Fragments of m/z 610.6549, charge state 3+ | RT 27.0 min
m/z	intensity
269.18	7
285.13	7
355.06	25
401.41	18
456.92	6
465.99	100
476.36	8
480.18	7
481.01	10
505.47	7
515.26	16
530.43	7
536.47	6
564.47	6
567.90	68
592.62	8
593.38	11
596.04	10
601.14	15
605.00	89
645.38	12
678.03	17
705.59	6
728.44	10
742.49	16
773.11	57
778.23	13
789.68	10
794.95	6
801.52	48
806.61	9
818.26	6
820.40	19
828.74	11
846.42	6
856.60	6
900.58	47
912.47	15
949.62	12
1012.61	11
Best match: ERPFREDVPVETVTR
Match probability: 99%
Modified residues: none
Monoisotopic mass: 1828.9432 Da
Precursor error: -0.2 ppm
Intensity explained: 70%
Cleavages seen: 9 of 14
Observed mass: 1828.943 Da
Annotation:
b2-NH3 269.18
y7++ 401.41
b7-H2O++ 456.92
b7++ 465.99
y4 476.36
b8++ 515.26
b4 530.43
y14+++ 567.90
p-H2O+++ 605.00
b11++ 678.03
b12++ 728.44
y13++ 773.11
b13++ 778.23
y7 801.52
b14++ 828.74
y8 900.58
b7-H2O 912.47

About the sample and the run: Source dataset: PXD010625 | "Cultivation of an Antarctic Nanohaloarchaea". Sample details: run type: fraction series; organism: Candidatus Nanohaloarchaeum antarcticus with Halorubrum lacusprofundi (enrichment co-culture); material: cells (whole cell protein extract); extract: SDS-PAGE gel slice, in-gel trypsin digest; fraction: gel slice 175-315 kDa. Enzyme: trypsin. Spectra from Orbitrap Fusion Lumos. Fragment tolerance: 0.5 m/z.